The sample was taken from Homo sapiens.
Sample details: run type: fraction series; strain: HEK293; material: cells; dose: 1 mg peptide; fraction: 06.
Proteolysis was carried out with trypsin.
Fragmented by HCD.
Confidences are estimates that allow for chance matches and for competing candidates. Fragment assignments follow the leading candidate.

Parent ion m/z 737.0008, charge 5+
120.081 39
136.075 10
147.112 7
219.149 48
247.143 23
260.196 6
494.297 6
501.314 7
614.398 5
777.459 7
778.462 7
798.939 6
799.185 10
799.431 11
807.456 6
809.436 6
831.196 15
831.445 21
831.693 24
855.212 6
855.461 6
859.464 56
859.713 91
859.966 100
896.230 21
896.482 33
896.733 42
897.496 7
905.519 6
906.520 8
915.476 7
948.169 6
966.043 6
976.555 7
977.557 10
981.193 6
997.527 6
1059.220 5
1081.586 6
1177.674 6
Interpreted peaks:
y1 147.112
y2 260.196
y4 494.297
y7 807.456
y17²⁺ 966.043
b2 247.143
a2 219.149
imm F 120.081
imm Y 136.075
First choice: VFLENVIRDAVTYTEHAKRKTVTAMDVVYALK
Estimated confidence: 0.60
Also possible: none of these (prob. 0.40)
Observed mass: 3679.968 Da
Probable co-eluting peptide: QVTITGSAASISLAQYLINVR/3 at m/z 735.74, with y4 501.314, y5 614.398, y6 777.459, y7 905.519, y8 976.555